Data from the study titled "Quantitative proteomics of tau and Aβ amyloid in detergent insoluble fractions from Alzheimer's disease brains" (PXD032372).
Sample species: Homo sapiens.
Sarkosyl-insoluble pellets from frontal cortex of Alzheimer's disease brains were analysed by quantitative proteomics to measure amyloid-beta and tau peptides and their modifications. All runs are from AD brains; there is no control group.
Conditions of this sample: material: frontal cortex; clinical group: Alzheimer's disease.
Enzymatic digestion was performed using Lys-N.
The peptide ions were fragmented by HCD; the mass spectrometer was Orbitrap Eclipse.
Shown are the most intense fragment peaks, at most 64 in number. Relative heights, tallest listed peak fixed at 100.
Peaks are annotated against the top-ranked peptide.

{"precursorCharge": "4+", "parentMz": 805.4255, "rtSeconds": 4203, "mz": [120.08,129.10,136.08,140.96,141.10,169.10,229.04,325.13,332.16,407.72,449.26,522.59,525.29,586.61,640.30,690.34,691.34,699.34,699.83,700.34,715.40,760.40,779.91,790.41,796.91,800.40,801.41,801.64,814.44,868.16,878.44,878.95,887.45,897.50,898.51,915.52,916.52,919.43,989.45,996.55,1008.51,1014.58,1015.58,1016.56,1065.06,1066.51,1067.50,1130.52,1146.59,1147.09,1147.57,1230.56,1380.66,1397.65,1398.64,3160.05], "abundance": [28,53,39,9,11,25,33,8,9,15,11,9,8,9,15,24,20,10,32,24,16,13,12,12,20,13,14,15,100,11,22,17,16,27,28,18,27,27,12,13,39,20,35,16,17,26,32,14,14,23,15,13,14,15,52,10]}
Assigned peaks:
- y7+, 814.44
- y7++, 407.72
- b17++, 887.45
- b19++ +IE, 1008.51
- b20++ +I, 1065.06
- b21++ +Y, 1146.59
- b17-H2O++, 878.44
- Imm-Y, 136.08
- b21++ iso1, 1147.09
Ranking:
- KRAASVRQNSATESAESIEIYIPEAQTRL	tentative
Precursor neutral mass: 3217.673 Da